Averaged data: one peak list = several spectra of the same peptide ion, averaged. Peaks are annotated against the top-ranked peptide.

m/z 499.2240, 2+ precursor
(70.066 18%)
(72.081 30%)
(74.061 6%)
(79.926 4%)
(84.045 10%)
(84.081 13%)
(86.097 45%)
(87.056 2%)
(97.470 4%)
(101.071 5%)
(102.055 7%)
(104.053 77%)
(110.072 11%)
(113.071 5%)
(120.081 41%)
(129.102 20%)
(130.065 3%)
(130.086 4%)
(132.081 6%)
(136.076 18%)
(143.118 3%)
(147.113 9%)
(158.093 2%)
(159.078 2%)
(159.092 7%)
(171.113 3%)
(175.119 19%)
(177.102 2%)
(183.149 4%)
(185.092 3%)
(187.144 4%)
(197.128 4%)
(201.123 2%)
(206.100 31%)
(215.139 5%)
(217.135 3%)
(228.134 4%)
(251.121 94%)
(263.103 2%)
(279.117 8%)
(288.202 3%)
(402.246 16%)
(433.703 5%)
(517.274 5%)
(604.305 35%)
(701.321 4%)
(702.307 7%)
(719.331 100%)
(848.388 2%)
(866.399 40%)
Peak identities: {"y1 +R": 175.119, "y2 +L": 288.202, "y3 +N": 402.246, "y4 +D": 517.274, "y5 +S": 604.305, "y6 +N[Deamidated]": 719.331, "y7 +F": 866.399, "y7²⁺": 433.703, "b2 +MF": 279.117, "y1-NH3": 158.093, "y6-H2O": 701.321, "y6-NH3": 702.307, "y7-H2O": 848.388, "a2": 251.121, "internal NL": 228.134, "internal FN[Deamidated]": 263.103, "imm(L/I)": 86.097, "imm(N)": 87.056, "imm(M)": 104.053, "imm(F)": 120.081}
Ranked matches:
1. MFN[Deamidated]SDNLR 99%
Modified residues: deamidation on N3
Molecular formula: C41H64N12O15S
Explained intensity: 68%
Cleavages seen: 7 of 7

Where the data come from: The sample was taken from Escherichia coli. Note that fragmentation was by HCD.